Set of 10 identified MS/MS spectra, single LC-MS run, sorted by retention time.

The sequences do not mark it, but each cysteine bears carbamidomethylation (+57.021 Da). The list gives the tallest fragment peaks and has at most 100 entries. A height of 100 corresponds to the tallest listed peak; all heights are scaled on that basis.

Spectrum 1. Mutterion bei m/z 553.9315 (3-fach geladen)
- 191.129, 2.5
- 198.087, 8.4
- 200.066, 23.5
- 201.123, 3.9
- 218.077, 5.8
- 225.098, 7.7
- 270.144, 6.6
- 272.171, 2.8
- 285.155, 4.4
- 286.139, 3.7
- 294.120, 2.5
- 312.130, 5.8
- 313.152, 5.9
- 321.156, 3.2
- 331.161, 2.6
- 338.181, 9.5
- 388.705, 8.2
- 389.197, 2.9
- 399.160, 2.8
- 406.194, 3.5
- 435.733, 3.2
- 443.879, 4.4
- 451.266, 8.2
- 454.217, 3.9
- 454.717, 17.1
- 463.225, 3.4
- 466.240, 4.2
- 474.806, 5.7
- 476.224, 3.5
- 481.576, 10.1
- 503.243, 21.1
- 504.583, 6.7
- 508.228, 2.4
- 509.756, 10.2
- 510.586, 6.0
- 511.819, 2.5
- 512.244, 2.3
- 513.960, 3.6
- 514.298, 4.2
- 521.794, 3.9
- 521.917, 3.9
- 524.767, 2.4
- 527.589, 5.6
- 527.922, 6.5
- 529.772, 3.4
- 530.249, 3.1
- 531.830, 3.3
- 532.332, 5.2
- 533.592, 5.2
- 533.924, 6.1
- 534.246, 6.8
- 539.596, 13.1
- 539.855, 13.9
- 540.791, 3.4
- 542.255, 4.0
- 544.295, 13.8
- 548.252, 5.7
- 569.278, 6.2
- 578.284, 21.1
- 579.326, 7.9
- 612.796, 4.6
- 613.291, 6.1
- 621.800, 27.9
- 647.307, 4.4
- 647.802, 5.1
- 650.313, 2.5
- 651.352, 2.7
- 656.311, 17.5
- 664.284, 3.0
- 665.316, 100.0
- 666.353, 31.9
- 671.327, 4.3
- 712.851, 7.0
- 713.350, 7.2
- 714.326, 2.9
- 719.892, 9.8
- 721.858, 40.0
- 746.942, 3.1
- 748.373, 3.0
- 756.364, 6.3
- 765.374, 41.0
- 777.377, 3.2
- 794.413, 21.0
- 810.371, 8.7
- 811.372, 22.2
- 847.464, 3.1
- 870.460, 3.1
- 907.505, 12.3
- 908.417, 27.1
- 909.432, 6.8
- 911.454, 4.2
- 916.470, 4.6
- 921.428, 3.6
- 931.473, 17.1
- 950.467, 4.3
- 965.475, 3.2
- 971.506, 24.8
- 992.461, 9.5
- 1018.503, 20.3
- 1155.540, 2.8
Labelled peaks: [(338.181, "y2 +YR"), (451.266, "y3 +I"), (579.326, "y4 +Q"), (666.353, "y5 +S"), (794.413, "y6 +Q"), (931.473, "y7 +H"), (466.240, "y7(2+)"), (1018.503, "y8 +S"), (509.756, "y8(2+)"), (578.284, "y9(2+) +H"), (621.800, "y10(2+) +S"), (665.316, "y11(2+) +S"), (443.879, "y11(3+)"), (721.858, "y12(2+) +L"), (481.576, "y12(3+)"), (765.374, "y13(2+) +S"), (510.586, "y13(3+)"), (218.077, "b2 +[Carbamyl]-SS"), (331.161, "b3 +L"), (321.156, "y2-17"), (388.705, "y6-18(2+)"), (389.197, "y6-17(2+)"), (569.278, "y9-18(2+)"), (612.796, "y10-18(2+)"), (613.291, "y10-17(2+)"), (656.311, "y11-18(2+)"), (712.851, "y12-18(2+)"), (713.350, "y12-17(2+)"), (756.364, "y13-18(2+)"), (200.066, "b2-18"), (313.152, "b3-18"), (548.252, "prec-17(3+)"), (201.123, "internal-SL"), (225.098, "internal-SH"), (294.120, "internal-SSH-18"), (312.130, "internal-SSH"), (399.160, "internal-SSHS")]
Best candidate: [Carbamyl]-SSLSSHSHQSQIYR
Estimated probability: 0.99
Not ruled out: none found
Elemental formula: C68H106N24O25
Share of listed intensity explained: 56%
Measured neutral mass: 1658.773 Da

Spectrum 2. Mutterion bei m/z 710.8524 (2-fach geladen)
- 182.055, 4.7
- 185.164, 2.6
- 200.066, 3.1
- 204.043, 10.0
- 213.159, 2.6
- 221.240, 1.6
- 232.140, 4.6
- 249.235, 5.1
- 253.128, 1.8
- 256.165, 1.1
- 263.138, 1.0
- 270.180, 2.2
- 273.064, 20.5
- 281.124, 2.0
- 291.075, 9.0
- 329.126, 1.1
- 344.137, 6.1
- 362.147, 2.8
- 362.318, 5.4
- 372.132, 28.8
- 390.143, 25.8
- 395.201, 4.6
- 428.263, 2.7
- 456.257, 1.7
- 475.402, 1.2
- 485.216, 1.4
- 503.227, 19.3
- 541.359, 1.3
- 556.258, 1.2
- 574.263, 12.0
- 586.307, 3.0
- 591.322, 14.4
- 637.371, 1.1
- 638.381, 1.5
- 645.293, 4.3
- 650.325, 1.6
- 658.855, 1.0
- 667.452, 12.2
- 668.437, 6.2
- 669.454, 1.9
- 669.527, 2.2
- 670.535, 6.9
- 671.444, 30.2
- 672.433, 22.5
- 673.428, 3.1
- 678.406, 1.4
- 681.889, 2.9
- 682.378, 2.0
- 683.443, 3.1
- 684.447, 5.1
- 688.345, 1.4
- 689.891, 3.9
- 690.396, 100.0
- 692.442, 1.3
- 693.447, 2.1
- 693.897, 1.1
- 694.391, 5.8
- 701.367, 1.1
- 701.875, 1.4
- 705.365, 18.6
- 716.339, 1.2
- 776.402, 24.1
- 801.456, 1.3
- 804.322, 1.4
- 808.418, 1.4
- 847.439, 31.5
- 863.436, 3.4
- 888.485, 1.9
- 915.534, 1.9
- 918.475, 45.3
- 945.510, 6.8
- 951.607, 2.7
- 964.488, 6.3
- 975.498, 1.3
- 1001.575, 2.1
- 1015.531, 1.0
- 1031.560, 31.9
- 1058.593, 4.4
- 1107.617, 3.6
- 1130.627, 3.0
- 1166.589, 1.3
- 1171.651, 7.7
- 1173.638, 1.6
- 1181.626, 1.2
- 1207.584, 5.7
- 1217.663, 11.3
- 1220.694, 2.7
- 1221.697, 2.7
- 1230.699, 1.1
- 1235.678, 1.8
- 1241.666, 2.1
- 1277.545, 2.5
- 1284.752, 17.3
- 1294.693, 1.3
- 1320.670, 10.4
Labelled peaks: [(232.140, "y2 +GR"), (395.201, "y3 +Y"), (591.322, "y5 +PV"), (705.365, "y6 +N"), (776.402, "y7 +A"), (847.439, "y8 +A"), (918.475, "y9 +A"), (1031.560, "y10 +L"), (1130.627, "y11 +V"), (1217.663, "y12 +S"), (204.043, "b1 +[Carbamyl]-C"), (291.075, "b2 +S"), (390.143, "b3 +V"), (503.227, "b4 +L"), (574.263, "b5 +A"), (716.339, "b7 +AA"), (688.345, "y6-17"), (273.064, "b2-18"), (372.132, "b3-18"), (485.216, "b4-18"), (556.258, "b5-18"), (362.147, "a3"), (185.164, "internal-VL-28"), (213.159, "internal-VL"), (256.165, "internal-LAA"), (263.138, "internal-VY")]
Best candidate: [Carbamyl]-CSVLAAANPVYGR
Estimated probability: 0.99
Not ruled out: none found
Elemental formula: C60H97N19O19S
Share of listed intensity explained: 47%
Measured neutral mass: 1419.690 Da

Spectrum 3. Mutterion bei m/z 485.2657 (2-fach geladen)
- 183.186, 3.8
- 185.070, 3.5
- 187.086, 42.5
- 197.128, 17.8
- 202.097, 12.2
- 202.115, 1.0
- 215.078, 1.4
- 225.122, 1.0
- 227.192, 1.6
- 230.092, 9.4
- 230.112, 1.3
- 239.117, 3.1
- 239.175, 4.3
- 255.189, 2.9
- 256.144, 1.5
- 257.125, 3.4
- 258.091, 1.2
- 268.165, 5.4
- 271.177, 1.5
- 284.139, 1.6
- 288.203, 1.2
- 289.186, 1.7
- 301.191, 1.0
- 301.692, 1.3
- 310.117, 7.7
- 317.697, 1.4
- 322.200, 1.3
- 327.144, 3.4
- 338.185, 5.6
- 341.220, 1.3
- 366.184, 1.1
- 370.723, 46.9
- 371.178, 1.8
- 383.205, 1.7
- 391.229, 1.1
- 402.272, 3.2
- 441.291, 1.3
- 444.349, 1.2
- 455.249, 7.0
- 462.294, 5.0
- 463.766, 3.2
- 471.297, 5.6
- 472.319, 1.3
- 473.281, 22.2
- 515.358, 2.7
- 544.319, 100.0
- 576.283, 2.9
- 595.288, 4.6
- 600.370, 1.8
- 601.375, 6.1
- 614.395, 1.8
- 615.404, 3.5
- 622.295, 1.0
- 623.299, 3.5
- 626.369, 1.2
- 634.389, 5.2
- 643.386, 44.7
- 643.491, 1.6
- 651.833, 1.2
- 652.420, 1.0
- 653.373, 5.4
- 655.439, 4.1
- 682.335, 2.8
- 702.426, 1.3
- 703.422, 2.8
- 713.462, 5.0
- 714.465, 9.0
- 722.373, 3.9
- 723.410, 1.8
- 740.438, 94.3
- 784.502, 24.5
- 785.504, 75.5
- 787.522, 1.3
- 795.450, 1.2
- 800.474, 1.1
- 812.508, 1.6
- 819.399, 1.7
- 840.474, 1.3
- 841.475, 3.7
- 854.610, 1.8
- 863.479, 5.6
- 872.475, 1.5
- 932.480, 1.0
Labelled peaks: [(288.203, "y2 +IR"), (473.281, "y4 +GQ"), (544.319, "y5 +A"), (643.386, "y6 +V"), (322.200, "y6(2+)"), (740.438, "y7 +P"), (370.723, "y7(2+)"), (230.092, "b1 +[Carbamyl]-W"), (327.144, "b2 +P"), (682.335, "b6"), (271.177, "y2-17"), (723.410, "y7-17"), (202.097, "a1"), (197.128, "internal-PV"), (257.125, "internal-AGQ"), (268.165, "internal-PVA")]
Best candidate: [Carbamyl]-WPVAGQIR
Estimated probability: 0.98
Not ruled out: none found
Elemental formula: C44H68N14O11
Share of listed intensity explained: 54%
Measured neutral mass: 968.517 Da

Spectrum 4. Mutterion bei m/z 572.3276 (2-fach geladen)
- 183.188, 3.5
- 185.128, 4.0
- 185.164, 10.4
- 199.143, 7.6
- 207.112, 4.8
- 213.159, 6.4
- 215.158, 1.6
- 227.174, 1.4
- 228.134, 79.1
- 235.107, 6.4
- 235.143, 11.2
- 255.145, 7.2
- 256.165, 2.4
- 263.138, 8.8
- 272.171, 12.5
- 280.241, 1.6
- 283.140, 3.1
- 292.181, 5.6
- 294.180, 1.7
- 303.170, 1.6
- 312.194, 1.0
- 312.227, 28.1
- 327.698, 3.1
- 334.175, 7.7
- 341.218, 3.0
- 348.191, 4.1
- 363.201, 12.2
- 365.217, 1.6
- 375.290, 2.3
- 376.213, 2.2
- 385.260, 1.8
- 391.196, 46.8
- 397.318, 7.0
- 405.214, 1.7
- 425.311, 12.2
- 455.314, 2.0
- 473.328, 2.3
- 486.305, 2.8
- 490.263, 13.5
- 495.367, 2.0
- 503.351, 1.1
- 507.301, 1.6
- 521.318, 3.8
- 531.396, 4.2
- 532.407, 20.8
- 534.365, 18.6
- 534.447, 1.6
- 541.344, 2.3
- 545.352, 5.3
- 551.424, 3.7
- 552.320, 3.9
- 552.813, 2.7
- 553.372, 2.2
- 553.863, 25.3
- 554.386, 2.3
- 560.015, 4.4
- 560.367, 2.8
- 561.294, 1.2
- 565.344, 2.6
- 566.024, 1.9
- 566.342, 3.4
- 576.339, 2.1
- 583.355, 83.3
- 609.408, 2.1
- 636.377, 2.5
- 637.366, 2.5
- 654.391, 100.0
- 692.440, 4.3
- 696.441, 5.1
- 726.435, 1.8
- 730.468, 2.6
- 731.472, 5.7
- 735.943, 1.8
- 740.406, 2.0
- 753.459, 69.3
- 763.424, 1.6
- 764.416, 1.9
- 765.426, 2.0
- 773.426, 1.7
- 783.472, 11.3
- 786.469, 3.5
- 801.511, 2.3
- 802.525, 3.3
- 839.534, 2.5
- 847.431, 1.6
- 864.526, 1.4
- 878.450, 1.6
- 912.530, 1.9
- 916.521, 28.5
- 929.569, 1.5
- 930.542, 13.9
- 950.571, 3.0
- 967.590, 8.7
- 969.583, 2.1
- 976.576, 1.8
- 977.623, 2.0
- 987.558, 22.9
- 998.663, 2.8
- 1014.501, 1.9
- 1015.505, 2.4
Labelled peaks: [(272.171, "y2 +PR"), (486.305, "y4 +TI"), (583.355, "y5 +P"), (292.181, "y5(2+)"), (654.391, "y6 +A"), (327.698, "y6(2+)"), (753.459, "y7 +V"), (916.521, "y8 +Y"), (987.558, "y9 +A"), (228.134, "b2 +[Carbamyl]-LA"), (391.196, "b3 +Y"), (490.263, "b4 +V"), (255.145, "y2-17"), (565.344, "y5-18"), (636.377, "y6-18"), (637.366, "y6-17"), (363.201, "a3"), (207.112, "internal-AY-28"), (235.107, "internal-AY"), (235.143, "internal-YV-28"), (263.138, "internal-YV"), (334.175, "internal-AYV"), (405.214, "internal-AYVA")]
Best candidate: [Carbamyl]-LAYVAPTIPR
Estimated probability: 0.99
Not ruled out: none found
Elemental formula: C53H86N14O14
Share of listed intensity explained: 62%
Measured neutral mass: 1142.641 Da

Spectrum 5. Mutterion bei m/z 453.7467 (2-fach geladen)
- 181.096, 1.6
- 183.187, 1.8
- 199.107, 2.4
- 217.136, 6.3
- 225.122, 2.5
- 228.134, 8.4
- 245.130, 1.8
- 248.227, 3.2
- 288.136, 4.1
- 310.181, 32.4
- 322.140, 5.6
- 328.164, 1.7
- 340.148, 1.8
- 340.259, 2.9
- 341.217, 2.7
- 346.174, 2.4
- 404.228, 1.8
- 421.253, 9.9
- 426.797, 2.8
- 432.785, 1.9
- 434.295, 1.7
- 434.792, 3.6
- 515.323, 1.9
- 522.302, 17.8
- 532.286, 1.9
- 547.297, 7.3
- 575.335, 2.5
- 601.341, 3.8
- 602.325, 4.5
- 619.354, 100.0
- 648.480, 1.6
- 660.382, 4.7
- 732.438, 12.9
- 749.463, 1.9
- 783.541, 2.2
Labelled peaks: [(421.253, "y3 +FVR"), (522.302, "y4 +T"), (619.354, "y5 +P"), (310.181, "y5(2+)"), (732.438, "y6 +L"), (288.136, "b2 +[Carbamyl]-ML"), (404.228, "y3-17"), (601.341, "y5-18"), (602.325, "y5-17"), (181.096, "internal-PT-18"), (199.107, "internal-PT"), (328.164, "internal-PTF-18"), (346.174, "internal-PTF")]
Best candidate: [Carbamyl]-MLPTFVR
Estimated probability: 0.99
Not ruled out: none found
Elemental formula: C41H67N11O10S
Share of listed intensity explained: 73%
Measured neutral mass: 905.479 Da

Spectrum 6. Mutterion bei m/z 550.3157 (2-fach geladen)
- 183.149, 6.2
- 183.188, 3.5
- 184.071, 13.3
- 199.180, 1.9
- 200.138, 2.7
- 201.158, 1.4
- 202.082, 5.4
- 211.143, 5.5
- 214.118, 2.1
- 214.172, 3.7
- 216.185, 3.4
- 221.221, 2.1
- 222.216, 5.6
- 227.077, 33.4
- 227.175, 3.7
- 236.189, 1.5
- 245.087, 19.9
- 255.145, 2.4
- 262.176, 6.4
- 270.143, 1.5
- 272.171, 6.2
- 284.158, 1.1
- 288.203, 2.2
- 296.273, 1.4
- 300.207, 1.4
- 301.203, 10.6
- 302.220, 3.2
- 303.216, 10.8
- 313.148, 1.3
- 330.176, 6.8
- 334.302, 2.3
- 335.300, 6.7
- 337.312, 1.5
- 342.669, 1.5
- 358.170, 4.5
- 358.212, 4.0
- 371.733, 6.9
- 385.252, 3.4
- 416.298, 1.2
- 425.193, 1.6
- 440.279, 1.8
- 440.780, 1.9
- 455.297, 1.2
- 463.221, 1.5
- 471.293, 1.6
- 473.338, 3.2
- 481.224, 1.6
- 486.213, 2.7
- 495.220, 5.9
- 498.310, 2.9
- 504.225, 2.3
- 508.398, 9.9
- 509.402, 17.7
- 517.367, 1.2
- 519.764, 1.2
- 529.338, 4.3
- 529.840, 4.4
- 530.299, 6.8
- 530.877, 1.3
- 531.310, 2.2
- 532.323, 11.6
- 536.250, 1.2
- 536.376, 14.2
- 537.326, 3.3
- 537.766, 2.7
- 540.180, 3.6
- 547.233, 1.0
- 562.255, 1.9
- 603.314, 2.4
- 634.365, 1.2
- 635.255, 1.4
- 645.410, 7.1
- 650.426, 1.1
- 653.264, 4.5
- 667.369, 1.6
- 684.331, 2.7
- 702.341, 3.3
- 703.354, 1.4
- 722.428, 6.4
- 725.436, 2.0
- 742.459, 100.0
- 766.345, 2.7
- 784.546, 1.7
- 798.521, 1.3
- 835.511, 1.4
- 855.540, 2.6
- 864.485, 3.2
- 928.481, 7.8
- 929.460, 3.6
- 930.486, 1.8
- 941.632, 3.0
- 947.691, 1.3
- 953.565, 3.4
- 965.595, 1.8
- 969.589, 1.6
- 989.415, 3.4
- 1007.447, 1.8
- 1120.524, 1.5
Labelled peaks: [(272.171, "y2 +PR"), (385.252, "y3 +L"), (532.323, "y4 +F"), (645.410, "y5 +I"), (742.459, "y6 +P"), (371.733, "y6(2+)"), (855.540, "y7 +L"), (969.589, "y8 +N"), (245.087, "b2 +[Carbamyl]-SN"), (358.170, "b3 +L"), (255.145, "y2-17"), (725.436, "y6-17"), (227.077, "b2-18"), (330.176, "a3"), (183.149, "internal-LP-28"), (211.143, "internal-LP"), (358.212, "internal-PIF"), (471.293, "internal-LPIF")]
Best candidate: [Carbamyl]-SNLPIFLPR
Estimated probability: 0.99
Not ruled out: none found
Elemental formula: C51H82N14O13
Share of listed intensity explained: 45%
Measured neutral mass: 1098.617 Da

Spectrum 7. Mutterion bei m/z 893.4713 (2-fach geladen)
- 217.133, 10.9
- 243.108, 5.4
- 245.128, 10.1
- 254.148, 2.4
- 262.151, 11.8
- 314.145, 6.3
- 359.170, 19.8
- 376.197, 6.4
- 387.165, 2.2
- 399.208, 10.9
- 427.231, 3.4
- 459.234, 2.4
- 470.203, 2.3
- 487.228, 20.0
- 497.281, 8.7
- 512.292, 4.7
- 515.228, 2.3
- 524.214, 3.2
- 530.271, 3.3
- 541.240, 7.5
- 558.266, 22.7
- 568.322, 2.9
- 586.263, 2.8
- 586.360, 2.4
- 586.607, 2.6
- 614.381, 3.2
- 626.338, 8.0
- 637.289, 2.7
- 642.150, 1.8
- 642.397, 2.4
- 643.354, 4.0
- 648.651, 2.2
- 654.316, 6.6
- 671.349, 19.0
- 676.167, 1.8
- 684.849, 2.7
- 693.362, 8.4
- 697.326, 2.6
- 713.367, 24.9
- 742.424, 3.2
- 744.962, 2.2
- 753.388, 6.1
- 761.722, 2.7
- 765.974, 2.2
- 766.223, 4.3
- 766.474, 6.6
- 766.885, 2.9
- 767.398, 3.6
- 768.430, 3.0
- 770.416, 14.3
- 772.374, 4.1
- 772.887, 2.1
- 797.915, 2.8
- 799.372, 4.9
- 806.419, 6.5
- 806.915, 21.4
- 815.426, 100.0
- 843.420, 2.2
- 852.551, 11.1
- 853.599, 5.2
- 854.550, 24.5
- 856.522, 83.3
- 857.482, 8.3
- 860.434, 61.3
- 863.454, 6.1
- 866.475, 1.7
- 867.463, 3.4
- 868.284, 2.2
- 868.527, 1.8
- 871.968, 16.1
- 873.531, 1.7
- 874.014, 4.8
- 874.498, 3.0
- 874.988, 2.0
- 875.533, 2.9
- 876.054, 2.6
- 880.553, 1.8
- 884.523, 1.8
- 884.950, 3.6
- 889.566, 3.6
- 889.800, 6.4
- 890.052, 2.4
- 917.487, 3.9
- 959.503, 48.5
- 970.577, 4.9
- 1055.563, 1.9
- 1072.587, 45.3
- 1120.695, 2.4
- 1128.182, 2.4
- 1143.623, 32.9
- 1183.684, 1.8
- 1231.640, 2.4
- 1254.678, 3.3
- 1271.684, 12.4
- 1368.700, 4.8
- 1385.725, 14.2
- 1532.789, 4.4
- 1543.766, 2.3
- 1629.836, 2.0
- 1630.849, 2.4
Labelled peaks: [(262.151, "y2 +SR"), (399.208, "y3 +H"), (512.292, "y4 +L"), (626.338, "y5 +N"), (713.367, "y6 +S"), (860.434, "y7 +F"), (959.503, "y8 +V"), (1072.587, "y9 +L"), (1143.623, "y10 +A"), (1271.684, "y11 +Q"), (1385.725, "y12 +N"), (693.362, "y12(2+)"), (1532.789, "y13 +F"), (1629.836, "y14 +P"), (815.426, "y14(2+)"), (254.148, "b2 +[Carbamyl]-IP"), (806.419, "b14(2+)"), (1368.700, "y12-17"), (684.849, "y12-17(2+)"), (806.915, "y14-17(2+)"), (697.326, "b6-17"), (1055.563, "b9-18"), (884.950, "prec-17(2+)"), (217.133, "internal-PF-28"), (243.108, "internal-NQ"), (245.128, "internal-PF"), (314.145, "internal-NQA"), (359.170, "internal-PFN"), (427.231, "internal-NQAL"), (487.228, "internal-PFNQ"), (558.266, "internal-PFNQA"), (671.349, "internal-PFNQAL"), (1630.849, "y14+i")]
Best candidate: [Carbamyl]-IPFNQALVFSNLHSR
Estimated probability: 0.99
Not ruled out: none found
Elemental formula: C81H124N24O22
Share of listed intensity explained: 61%
Measured neutral mass: 1784.928 Da

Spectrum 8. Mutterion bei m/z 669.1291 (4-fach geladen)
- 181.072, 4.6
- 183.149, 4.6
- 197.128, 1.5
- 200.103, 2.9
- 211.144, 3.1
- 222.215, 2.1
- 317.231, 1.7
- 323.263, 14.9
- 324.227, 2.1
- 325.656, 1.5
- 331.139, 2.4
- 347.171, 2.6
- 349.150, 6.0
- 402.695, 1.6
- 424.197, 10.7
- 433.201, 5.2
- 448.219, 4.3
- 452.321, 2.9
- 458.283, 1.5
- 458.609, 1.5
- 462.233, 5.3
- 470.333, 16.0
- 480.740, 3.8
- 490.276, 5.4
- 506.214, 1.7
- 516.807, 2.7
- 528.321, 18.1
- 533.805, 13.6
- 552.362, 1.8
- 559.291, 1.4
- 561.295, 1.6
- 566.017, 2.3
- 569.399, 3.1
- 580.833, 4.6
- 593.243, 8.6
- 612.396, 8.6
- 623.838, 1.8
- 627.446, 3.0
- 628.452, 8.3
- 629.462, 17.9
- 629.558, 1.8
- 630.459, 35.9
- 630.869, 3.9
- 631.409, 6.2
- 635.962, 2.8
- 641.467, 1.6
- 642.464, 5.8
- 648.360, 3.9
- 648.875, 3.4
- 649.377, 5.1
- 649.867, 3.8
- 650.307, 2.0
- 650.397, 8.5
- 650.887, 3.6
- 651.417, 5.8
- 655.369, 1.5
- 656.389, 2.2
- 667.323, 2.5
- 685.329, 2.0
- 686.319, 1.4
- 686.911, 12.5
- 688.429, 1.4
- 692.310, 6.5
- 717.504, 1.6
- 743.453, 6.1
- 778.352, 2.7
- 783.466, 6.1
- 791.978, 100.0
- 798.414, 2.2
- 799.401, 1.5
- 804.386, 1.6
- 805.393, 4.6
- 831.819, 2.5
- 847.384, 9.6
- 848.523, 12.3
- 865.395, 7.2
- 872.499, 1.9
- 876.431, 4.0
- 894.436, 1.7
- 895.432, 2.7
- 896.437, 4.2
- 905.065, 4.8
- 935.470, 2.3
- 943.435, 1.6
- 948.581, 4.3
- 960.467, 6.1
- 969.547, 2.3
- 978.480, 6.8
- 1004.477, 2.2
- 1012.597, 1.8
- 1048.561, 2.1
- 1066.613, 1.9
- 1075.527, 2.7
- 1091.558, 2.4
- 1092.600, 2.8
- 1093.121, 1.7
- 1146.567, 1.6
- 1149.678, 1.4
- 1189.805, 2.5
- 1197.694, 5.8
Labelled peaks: [(516.807, "y9(2+)"), (580.833, "y10(2+) +Q"), (686.911, "y12(2+) +LV"), (458.283, "y12(3+)"), (743.453, "y13(2+) +I"), (791.978, "y14(2+) +P"), (528.321, "y14(3+)"), (848.523, "y15(2+) +L"), (566.017, "y15(3+)"), (905.065, "y16(2+) +L"), (948.581, "y17(2+) +S"), (1012.597, "y18(2+) +Q"), (831.819, "y22(3+)"), (181.072, "b1 +[Carbamyl]-H"), (490.276, "b4 +PVL"), (650.307, "b5 +C"), (325.656, "b5(2+)"), (865.395, "b7 +QS"), (433.201, "b7(2+)"), (978.480, "b8 +L"), (1091.558, "b9 +L"), (783.466, "y14-17(2+)"), (847.384, "b7-18"), (424.197, "b7-18(2+)"), (960.467, "b8-18"), (480.740, "b8-18(2+)"), (183.149, "internal-LP-28"), (197.128, "internal-PV"), (211.144, "internal-LP"), (324.227, "internal-LLP"), (685.329, "internal-PVLCQS")]
Best candidate: [Carbamyl]-HPVLCQSLLPILVQHITGPVRPR
Estimated probability: 0.90
Not ruled out: none found
Elemental formula: C120H201N37O30S
Share of listed intensity explained: 46%
Measured neutral mass: 2672.487 Da

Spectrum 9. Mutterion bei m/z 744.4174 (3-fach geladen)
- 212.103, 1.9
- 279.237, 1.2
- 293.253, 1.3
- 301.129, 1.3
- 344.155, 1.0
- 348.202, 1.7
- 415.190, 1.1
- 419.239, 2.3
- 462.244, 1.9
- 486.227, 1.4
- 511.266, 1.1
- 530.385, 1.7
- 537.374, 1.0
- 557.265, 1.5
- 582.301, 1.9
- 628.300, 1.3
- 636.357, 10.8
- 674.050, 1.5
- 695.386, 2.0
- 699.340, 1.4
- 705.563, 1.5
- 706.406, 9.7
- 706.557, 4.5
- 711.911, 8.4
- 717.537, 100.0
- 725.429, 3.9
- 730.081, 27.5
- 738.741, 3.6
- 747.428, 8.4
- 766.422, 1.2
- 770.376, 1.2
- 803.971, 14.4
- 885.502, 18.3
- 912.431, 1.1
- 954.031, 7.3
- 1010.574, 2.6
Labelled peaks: [(711.911, "y13(2+)"), (747.428, "y14(2+) +A"), (803.971, "y15(2+) +L"), (885.502, "y16(2+) +Y"), (954.031, "y17(2+) +H"), (636.357, "y17(3+)"), (1010.574, "y18(2+) +L"), (674.050, "y18(3+)"), (706.406, "y19(3+) +P"), (212.103, "b2 +[Carbamyl]-AP"), (462.244, "b4 +LH"), (738.741, "prec-17(3+)"), (348.202, "internal-PLH"), (511.266, "internal-PLHY"), (695.386, "internal-PLHYLA")]
Best candidate: [Carbamyl]-APLHYLAPLLSNLSQRPAAR
Estimated probability: 0.90
Not ruled out: none found
Elemental formula: C100H163N31O27
Share of listed intensity explained: 37%
Measured neutral mass: 2230.230 Da

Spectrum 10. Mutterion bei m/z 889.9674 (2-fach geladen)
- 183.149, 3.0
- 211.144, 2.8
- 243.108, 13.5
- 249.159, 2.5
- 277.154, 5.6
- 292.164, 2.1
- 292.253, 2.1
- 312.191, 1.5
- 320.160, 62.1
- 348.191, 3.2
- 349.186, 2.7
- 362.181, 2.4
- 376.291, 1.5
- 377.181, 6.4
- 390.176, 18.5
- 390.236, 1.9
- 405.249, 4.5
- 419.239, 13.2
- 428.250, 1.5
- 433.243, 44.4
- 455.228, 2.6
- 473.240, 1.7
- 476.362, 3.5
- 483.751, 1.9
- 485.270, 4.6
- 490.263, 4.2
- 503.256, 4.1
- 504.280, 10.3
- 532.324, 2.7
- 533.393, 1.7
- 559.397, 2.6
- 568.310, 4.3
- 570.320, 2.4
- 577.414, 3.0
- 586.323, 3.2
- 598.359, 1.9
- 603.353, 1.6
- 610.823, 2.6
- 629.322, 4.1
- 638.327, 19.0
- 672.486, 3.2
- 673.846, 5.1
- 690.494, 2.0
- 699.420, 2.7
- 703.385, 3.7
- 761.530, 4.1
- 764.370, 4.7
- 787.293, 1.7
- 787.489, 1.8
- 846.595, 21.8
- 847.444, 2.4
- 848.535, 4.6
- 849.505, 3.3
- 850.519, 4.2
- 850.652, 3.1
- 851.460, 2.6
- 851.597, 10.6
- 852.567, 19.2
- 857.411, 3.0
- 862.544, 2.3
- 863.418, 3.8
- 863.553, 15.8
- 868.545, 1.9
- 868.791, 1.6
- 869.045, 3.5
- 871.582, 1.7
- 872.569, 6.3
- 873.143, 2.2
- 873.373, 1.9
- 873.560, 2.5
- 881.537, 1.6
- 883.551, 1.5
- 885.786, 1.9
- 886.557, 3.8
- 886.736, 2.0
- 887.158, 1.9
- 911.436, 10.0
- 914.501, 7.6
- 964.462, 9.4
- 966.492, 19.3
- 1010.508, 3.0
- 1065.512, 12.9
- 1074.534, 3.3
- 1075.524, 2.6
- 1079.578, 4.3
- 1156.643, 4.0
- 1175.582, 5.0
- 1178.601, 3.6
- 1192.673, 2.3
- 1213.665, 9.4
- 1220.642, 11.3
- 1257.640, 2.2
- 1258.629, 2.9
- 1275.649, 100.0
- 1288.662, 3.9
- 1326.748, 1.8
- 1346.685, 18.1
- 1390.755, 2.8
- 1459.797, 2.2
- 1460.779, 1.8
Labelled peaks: [(419.239, "y3 +PFR"), (532.324, "y4 +L"), (703.385, "y6 +GN"), (863.418, "y7 +C"), (964.462, "y8 +T"), (1065.512, "y9 +T"), (1178.601, "y10 +L"), (1275.649, "y11 +P"), (638.327, "y11(2+)"), (1346.685, "y12 +A"), (673.846, "y12(2+)"), (320.160, "b2 +[Carbamyl]-LY"), (433.243, "b3 +L"), (504.280, "b4 +A"), (1257.640, "y11-18"), (1258.629, "y11-17"), (629.322, "y11-18(2+)"), (292.164, "a2"), (405.249, "a3"), (183.149, "internal-PL-28"), (211.144, "internal-PL"), (249.159, "internal-YL-28"), (277.154, "internal-YL"), (312.191, "internal-PLT"), (348.191, "internal-YLA")]
Best candidate: [Carbamyl]-LYLAPLTTCGNLPFR
Estimated probability: 0.99
Not ruled out: none found
Elemental formula: C81H127N21O22S
Share of listed intensity explained: 50%
Measured neutral mass: 1777.920 Da

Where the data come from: Biological source: Homo sapiens. Sample conditions: strain: BT-474; material: cultured breast cancer cells; extract: full proteome, hydrophilic strong anion exchange fractionation; fraction: 2. Proteins were proteolysed with trypsin. Fragmentation | HCD.